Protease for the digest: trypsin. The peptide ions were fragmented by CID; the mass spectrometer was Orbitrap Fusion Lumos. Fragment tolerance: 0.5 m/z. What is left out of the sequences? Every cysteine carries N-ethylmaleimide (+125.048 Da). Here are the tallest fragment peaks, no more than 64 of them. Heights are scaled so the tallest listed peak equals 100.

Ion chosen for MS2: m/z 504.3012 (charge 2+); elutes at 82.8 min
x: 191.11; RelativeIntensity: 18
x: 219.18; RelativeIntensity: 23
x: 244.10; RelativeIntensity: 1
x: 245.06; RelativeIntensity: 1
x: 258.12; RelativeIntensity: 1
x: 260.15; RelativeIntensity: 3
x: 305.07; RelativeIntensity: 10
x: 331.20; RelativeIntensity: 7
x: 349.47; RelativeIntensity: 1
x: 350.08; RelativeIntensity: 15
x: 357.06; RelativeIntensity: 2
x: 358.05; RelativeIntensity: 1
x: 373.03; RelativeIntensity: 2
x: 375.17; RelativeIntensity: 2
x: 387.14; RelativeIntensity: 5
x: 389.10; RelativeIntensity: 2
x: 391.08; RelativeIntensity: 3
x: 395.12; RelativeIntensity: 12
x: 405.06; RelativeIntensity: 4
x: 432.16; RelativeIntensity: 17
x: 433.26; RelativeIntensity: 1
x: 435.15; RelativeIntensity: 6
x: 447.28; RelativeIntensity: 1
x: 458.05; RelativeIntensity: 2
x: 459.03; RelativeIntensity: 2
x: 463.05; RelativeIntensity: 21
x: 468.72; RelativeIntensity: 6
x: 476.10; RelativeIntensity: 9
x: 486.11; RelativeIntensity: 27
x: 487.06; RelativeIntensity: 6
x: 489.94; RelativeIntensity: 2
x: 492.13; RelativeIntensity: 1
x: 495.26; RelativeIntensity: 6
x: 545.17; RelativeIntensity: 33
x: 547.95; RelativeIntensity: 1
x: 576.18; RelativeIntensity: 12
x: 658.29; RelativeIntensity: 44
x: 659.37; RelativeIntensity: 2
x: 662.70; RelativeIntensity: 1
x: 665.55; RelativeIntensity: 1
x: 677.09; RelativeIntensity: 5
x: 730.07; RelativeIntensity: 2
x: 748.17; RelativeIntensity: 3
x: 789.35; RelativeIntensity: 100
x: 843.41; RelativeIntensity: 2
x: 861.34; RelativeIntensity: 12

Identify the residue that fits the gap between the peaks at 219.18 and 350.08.
A gap of 130.90 fits methionine (M), residue mass 131.04.

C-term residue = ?
Lysine, K.

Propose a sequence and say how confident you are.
{"AFMIITALK": "99%"}

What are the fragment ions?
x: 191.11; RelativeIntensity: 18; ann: a2
x: 219.18; RelativeIntensity: 23; ann: b2
x: 244.10; RelativeIntensity: 1; ann: none
x: 245.06; RelativeIntensity: 1; ann: none
x: 258.12; RelativeIntensity: 1; ann: none
x: 260.15; RelativeIntensity: 3; ann: y2
x: 305.07; RelativeIntensity: 10; ann: none
x: 331.20; RelativeIntensity: 7; ann: y3
x: 349.47; RelativeIntensity: 1; ann: none
x: 350.08; RelativeIntensity: 15; ann: b3
x: 357.06; RelativeIntensity: 2; ann: none
x: 358.05; RelativeIntensity: 1; ann: none
x: 373.03; RelativeIntensity: 2; ann: none
x: 375.17; RelativeIntensity: 2; ann: none
x: 387.14; RelativeIntensity: 5; ann: none
x: 389.10; RelativeIntensity: 2; ann: none
x: 391.08; RelativeIntensity: 3; ann: none
x: 395.12; RelativeIntensity: 12; ann: y7 2+
x: 405.06; RelativeIntensity: 4; ann: none
x: 432.16; RelativeIntensity: 17; ann: y4
x: 433.26; RelativeIntensity: 1; ann: y4 isotope
x: 435.15; RelativeIntensity: 6; ann: a4
x: 447.28; RelativeIntensity: 1; ann: none
x: 458.05; RelativeIntensity: 2; ann: none
x: 459.03; RelativeIntensity: 2; ann: none
x: 463.05; RelativeIntensity: 21; ann: b4
x: 468.72; RelativeIntensity: 6; ann: y8 2+
x: 476.10; RelativeIntensity: 9; ann: none
x: 486.11; RelativeIntensity: 27; ann: none
x: 487.06; RelativeIntensity: 6; ann: none
x: 489.94; RelativeIntensity: 2; ann: none
x: 492.13; RelativeIntensity: 1; ann: none
x: 495.26; RelativeIntensity: 6; ann: prec-H2O 2+
x: 545.17; RelativeIntensity: 33; ann: y5
x: 547.95; RelativeIntensity: 1; ann: none
x: 576.18; RelativeIntensity: 12; ann: b5
x: 658.29; RelativeIntensity: 44; ann: y6
x: 659.37; RelativeIntensity: 2; ann: none
x: 662.70; RelativeIntensity: 1; ann: none
x: 665.55; RelativeIntensity: 1; ann: none
x: 677.09; RelativeIntensity: 5; ann: b6
x: 730.07; RelativeIntensity: 2; ann: none
x: 748.17; RelativeIntensity: 3; ann: b7
x: 789.35; RelativeIntensity: 100; ann: y7
x: 843.41; RelativeIntensity: 2; ann: none
x: 861.34; RelativeIntensity: 12; ann: b8

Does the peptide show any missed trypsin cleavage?
Missed cleavages: none.

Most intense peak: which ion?
m/z: 789.35 | Ion: y7 | Description: the last 7 residues (MIITALK), charge 1+

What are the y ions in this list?
y2, y3, y4, y5, y6, y7 and y8.